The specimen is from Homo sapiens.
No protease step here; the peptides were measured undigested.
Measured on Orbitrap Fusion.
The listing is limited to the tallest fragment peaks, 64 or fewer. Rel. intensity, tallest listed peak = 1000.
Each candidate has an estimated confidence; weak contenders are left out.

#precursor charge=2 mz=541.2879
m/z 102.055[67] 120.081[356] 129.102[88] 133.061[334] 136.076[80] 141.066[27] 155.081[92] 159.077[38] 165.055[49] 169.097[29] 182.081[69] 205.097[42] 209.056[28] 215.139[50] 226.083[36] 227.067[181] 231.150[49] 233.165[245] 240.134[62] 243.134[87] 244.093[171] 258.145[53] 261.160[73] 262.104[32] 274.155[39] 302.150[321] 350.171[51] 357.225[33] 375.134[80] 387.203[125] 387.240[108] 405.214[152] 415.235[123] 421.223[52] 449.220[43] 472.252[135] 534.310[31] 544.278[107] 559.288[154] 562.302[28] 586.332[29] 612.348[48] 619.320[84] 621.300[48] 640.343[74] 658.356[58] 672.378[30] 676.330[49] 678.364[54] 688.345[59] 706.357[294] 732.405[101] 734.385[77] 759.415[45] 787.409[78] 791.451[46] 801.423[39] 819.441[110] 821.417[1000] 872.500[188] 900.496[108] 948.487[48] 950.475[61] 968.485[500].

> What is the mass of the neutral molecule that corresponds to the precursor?
That works out to 1080.561 Da: (m/z − 1.00728) × 2.

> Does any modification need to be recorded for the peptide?
Nope.

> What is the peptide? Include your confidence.
IFSLRDPAY (high, 99%)

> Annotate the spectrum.
120.08  F immonium
136.08  Y immonium
169.10  int. PA
182.08  y1
233.17  a2
261.16  b2
302.15  y5-18^2
350.17  y3
357.23  int. SLR
415.24  b7^2
472.25  int. SLRD
621.30  y5
732.41  b6
734.39  y6
821.42  y7
872.50  a8
900.50  b8
950.48  y8-18
968.49  y8
Probably mixed in: KEFPGFLEN/2 at m/z 540.77, with y1 133.06, b2 258.15, y2 262.10, b3 405.21, b5 559.29, y6 676.33, b6 706.36, b7 819.44, b8 948.49